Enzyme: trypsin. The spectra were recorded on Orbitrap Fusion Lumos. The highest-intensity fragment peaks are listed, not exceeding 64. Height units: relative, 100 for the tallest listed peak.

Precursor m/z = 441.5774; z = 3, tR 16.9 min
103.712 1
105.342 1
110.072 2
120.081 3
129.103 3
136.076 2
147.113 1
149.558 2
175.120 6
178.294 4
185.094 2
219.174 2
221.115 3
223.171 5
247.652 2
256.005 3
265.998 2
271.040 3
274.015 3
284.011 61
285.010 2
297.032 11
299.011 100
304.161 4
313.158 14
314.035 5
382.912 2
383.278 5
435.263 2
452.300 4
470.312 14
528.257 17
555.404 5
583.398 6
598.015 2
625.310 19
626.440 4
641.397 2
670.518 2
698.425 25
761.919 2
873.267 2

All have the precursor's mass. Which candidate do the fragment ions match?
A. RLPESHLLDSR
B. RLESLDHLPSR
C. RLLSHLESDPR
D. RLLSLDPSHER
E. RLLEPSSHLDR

(D)

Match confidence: very strong
Assigned peaks:
110.072 H immonium
175.120 y1
221.115 y3^2
304.161 y2
313.158 y5^2
383.278 b3
452.300 b4-H2O
470.312 b4
528.257 y4
555.404 a5
583.398 b5
625.310 y5
698.425 b6